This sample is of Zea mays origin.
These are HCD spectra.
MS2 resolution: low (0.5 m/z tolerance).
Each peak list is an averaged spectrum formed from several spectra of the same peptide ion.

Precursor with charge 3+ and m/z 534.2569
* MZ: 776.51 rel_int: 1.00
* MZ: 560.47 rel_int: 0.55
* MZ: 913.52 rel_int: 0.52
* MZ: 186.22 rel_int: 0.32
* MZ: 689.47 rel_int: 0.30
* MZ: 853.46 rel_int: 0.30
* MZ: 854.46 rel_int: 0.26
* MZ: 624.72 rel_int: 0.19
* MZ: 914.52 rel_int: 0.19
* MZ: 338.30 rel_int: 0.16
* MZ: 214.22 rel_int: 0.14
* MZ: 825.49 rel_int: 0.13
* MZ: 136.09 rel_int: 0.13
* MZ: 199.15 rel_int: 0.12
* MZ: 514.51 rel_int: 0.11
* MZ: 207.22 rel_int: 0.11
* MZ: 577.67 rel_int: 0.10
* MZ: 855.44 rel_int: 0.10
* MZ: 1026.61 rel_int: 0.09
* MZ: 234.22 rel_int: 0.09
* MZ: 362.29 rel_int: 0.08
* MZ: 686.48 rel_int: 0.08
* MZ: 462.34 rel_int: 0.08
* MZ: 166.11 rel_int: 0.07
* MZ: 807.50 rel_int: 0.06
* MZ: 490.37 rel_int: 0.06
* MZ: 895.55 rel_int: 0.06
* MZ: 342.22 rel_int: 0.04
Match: ESTEQIHSELANSR (confidence 0.90)
Elemental formula: C64H105N21O27
Explained intensity: 58%
Fragment ions:
199.15,b2-H2O
462.34,y12+++
560.47,y5
577.67,b10++ or y10++
689.47,y6
776.51,y7
807.50,b7-H2O
825.49,b7
913.52,y8
914.52,y8 iso1
1026.61,y9